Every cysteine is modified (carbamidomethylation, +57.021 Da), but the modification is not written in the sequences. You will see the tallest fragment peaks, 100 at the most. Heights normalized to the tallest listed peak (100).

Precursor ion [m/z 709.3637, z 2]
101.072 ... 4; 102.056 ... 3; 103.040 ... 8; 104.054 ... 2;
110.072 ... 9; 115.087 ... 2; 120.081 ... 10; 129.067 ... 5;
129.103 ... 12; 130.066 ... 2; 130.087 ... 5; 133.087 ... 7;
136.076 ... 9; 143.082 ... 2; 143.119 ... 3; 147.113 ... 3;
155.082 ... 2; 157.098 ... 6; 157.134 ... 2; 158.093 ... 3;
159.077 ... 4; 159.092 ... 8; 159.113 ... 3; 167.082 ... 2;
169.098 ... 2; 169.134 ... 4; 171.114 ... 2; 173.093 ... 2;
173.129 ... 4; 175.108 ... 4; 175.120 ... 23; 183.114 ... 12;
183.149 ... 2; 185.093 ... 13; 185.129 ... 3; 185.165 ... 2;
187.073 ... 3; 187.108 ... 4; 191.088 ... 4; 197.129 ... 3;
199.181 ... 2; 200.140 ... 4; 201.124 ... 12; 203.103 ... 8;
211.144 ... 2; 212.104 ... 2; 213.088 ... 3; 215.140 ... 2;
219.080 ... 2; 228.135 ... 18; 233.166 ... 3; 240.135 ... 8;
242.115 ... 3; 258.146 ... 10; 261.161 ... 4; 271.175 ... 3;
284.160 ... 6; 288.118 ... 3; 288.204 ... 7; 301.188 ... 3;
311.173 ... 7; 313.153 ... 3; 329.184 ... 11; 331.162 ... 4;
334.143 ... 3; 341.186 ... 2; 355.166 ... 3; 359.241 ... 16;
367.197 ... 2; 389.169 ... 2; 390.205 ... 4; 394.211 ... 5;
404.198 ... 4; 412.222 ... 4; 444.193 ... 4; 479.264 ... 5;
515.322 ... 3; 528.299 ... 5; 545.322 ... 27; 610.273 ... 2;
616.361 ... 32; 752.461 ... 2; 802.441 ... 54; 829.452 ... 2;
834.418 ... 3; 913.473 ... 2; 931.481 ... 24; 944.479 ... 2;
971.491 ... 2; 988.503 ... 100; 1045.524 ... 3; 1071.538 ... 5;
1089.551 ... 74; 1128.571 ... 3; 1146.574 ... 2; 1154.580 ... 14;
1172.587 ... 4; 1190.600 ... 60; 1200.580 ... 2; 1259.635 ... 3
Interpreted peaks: y1 +R at 175.120; y2 +L at 288.204; y3 +A at 359.241; y4 +W at 545.322; y5 +A at 616.361; y6 +W at 802.441; y7 +E at 931.481; y8 +G at 988.503; y9 +T at 1089.551; y10 +T at 1190.600; b2 +AG at 129.067; b3 +V at 228.135; b4 +T at 329.184; y1-NH3 at 158.093; y2-NH3 at 271.175; y4-NH3 at 528.299; y7-H2O at 913.473; y9-H2O at 1071.538; y10-H2O at 1172.587; b4-H2O at 311.173; b5-H2O at 412.222; a2 at 101.072; a3 at 200.140; a4 at 301.188; int. GV-CO at 129.103; int. GV at 157.098; int. AL-CO at 157.134; int. TG at 159.077; int. VT-CO at 173.129; int. TT-CO at 175.108; int. VT-H2O at 183.114; int. TT-H2O at 185.093; int. AL at 185.129; int. GE at 187.073; int. VT at 201.124; int. TT at 203.103; int. GVT-H2O at 240.135; int. GVT at 258.146; int. TGE at 288.118; int. TTGE at 389.169; imm. E at 102.056; imm. W at 159.092
Rank 1: AGVTTGEWAWALR
P(correct): 0.99
Modified residues: none
Mass error: -1.5 ppm
Bonds covered: 11 of 12
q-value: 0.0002
Protein: Methylmalonyl-CoA mutase (scpA1, A0ABY3YWQ3)
Organism: Streptomyces rimosus
Measured neutral mass: 1416.713 Da
Residues whose order the peaks leave open: A1-G2

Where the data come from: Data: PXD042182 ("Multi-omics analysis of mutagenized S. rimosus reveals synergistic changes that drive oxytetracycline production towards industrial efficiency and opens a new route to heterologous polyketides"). The sample derives from Streptomyces rimosus subsp. rimosus. Sample details: material: cells. The digesting enzyme was trypsin. Which instrument? Q Exactive HF. The software merged each recognised isotope cluster into one peak at charge 1.